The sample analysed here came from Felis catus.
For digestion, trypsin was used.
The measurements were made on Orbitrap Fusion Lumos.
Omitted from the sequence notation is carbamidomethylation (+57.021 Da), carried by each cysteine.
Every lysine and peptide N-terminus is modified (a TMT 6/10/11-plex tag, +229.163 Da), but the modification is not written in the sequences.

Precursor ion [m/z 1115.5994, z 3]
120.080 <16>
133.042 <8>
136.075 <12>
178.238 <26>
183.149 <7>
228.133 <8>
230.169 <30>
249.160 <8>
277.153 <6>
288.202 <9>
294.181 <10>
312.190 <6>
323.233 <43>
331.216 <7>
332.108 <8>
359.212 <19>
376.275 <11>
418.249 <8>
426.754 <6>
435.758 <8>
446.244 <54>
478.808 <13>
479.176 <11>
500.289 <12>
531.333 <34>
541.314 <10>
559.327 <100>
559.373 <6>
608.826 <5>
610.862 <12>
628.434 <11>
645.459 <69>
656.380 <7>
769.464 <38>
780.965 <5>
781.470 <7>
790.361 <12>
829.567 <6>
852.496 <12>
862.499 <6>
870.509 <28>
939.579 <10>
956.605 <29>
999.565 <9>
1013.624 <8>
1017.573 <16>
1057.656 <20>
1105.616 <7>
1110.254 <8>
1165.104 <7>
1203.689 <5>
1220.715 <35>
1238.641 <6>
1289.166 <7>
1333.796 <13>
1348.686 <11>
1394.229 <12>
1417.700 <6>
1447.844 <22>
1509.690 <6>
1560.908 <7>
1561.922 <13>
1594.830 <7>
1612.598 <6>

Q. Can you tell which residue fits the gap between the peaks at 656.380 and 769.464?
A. Gap of 113.084 observed, consistent with residue mass 113.084 for leucine or isoleucine (L/I).

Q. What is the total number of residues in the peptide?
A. Residue count: 24.

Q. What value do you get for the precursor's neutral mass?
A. Neutral mass: 3343.776 Da; formula: (m/z − 1.00728) × 3.

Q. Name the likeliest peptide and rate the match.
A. ESIPLTFSEDCLYLNIYTPVDLRK
Match confidence: 99%

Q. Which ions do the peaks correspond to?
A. {"imm. F": 120.080, "imm. C(cam)": 133.042, "imm. Y": 136.075, "int LN": 228.133, "cleaved tag": 230.169, "int LY-CO": 249.160, "int LY": 277.153, "int PLT-H2O": 294.181, "int PLT": 312.190, "y3^2+": 323.233, "a1": 331.216, "int SED": 332.108, "b1": 359.212, "y1": 376.275, "a2": 418.249, "b2": 446.244, "y6^2+": 478.808, "int FSED": 479.176, "a3": 531.333, "b3-H2O": 541.314, "b3": 559.327, "y8^2+": 610.862, "y3-NH3": 628.434, "y3": 645.459, "b4": 656.380, "b5": 769.464, "y11^2+": 780.965, "y11^2+ iso1": 781.470, "b6-H2O": 852.496, "y12^2+": 862.499, "b6": 870.509, "y6-NH3": 939.579, "y6": 956.605, "b7-H2O": 999.565, "b7": 1017.573, "y7": 1057.656, "y8-NH3": 1203.689, "y8": 1220.715, "y9": 1333.796, "b10": 1348.686, "y10": 1447.844}

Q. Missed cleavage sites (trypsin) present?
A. 1 left uncut: after R23.

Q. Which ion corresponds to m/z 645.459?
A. Peak m/z 645.459 -> y3: the last 3 residues (LRK), charge 1+.